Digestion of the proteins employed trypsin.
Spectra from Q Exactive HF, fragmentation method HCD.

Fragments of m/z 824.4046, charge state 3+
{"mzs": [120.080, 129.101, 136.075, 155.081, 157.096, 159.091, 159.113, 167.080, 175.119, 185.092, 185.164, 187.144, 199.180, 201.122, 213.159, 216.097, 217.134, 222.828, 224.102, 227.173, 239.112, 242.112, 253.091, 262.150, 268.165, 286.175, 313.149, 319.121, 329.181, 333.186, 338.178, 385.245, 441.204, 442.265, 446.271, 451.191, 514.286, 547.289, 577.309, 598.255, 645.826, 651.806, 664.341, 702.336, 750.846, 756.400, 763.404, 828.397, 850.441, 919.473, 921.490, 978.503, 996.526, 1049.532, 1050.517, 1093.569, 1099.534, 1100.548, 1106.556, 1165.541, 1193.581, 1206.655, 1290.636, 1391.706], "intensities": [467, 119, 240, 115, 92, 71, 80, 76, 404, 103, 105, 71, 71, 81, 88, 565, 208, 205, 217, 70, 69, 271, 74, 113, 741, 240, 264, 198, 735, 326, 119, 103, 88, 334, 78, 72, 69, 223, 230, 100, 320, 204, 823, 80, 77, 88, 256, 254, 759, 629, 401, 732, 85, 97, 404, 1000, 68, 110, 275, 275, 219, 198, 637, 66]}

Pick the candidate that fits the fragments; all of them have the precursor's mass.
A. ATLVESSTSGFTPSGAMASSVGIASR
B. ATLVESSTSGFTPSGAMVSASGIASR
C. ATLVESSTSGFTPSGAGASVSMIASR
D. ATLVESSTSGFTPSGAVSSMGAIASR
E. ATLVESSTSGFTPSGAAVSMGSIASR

Result: C, ATLVESSTSGFTPSGAGASVSMIASR.

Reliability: 99%
Assigned peaks: y1 at 175.119, y2 at 262.150, y3 at 333.186, y4 at 446.271, y5 at 577.309, y6 at 664.341, y7 at 763.404, y8 at 850.441, y9 at 921.490, y10 at 978.503, y11 at 1049.532, y12 at 1106.556, y13 at 1193.581, y14 at 1290.636, y14^2 at 645.826, y15 at 1391.706, b3 at 286.175, b4 at 385.245, b5 at 514.286, b2-H2O at 155.081, b3-H2O at 268.165, internal PS-CO at 157.096, internal PS-H2O at 167.080, internal PS at 185.092, internal LV-CO at 185.164, internal LV at 213.159, internal SGA at 216.097, internal PSG-H2O at 224.102, internal PSG at 242.112, internal PSGA at 313.149, Imm-F at 120.080